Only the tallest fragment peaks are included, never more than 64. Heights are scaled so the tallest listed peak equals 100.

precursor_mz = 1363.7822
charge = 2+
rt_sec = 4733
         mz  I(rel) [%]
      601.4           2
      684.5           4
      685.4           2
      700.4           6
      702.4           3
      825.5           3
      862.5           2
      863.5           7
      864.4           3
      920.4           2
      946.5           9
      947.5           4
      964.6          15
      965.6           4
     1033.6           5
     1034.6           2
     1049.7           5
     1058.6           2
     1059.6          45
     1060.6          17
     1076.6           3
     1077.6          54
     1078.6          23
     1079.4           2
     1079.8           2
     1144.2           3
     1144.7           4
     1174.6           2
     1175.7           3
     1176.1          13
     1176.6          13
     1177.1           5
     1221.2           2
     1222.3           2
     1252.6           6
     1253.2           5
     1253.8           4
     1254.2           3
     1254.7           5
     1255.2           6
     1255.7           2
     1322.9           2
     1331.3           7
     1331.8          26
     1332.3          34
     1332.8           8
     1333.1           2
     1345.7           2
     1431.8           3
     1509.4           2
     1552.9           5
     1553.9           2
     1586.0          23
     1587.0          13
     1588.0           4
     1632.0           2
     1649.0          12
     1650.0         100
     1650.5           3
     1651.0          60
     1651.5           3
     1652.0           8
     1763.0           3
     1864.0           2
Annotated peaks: {"1552.9": "y8", "1650.0": "y9 +P", "825.5": "y9(2+)", "1763.0": "y10 +I", "1864.0": "y11 +T", "1176.6": "y15(2+)", "601.4": "b3 +[iTRAQ8plex]-APQ", "700.4": "b4 +V", "863.5": "b5 +Y", "964.6": "b6 +T", "1077.6": "b7 +I", "1174.6": "b8 +P", "1632.0": "y9-H2O", "946.5": "b6-H2O", "1059.6": "b7-H2O", "1254.7": "b9-NH3", "1049.7": "a7", "864.4": "b5 isotope", "965.6": "b6 isotope", "1078.6": "b7 isotope", "1553.9": "y8 isotope"}
Candidate: [iTRAQ8plex]-APQVYTIPPPK[iTRAQ8plex]EQM[Oxidation]AK[iTRAQ8plex]
P(correct): 99%
Formula: C103[13C]21H204N29[15N]3O33S
Calculated monoisotopic mass: 2725.5605 Da
Error: -3.9 ppm
Intensity explained: 50%
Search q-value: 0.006
Observed mass: 2725.550 Da
Stretches of unproven order: P2-Q3, P9-K16

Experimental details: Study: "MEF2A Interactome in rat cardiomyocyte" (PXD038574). Sample from Rattus norvegicus. Experimental condition: strain: Sprague Dawley; material: primary neonatal cardiomyocytes; treatment: anti-Flag immunoprecipitation; medium: DMEM/F12 with 10% fetal bovine serum; mixed conditions: 3 Flag-MEF2A transfected and 3 non-transfected control IPs. The protease here was trypsin. Fragmentation by CID; spectra measured on Orbitrap Fusion. Fragments were measured at unit resolution, so match them within 0.5 m/z.